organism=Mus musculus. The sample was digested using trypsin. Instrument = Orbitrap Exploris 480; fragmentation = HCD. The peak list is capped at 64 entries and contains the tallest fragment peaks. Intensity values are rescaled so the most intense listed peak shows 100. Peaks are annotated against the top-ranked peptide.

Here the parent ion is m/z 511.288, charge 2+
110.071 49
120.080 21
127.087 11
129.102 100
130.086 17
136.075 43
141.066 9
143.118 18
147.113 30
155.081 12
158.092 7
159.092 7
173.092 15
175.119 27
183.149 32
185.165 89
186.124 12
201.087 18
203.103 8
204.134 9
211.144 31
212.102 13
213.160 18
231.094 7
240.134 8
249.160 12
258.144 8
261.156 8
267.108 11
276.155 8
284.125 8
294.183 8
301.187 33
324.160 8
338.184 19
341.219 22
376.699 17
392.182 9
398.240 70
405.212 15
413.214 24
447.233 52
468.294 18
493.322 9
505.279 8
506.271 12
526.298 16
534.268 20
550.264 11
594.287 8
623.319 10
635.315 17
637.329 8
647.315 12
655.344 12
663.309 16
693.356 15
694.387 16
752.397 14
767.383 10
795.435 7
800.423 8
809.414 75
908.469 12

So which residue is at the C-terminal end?
Lysine, symbol K.

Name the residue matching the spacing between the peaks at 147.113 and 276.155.
The residue mass of glutamate (E) is 129.043, which matches the gap of 129.042.

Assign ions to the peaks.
{"147.113": "y1 +K", "276.155": "y2 +E", "413.214": "y3 +H", "526.298": "y4 +L", "655.344": "y5 +E", "752.397": "y6 +P", "376.699": "y6++", "809.414": "y7 +G", "405.212": "y7++", "213.160": "b2 +LV", "129.102": "y1-H2O", "130.086": "y1-NH3", "258.144": "y2-H2O", "637.329": "y5-H2O", "185.165": "a2", "284.125": "internal-GPE", "110.071": "Imm-H"}

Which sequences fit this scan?
LVGPELHEK [confident, 99%]

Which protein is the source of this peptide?
Plectin (Plec, Q9QXS1), residues 3230 to 3238.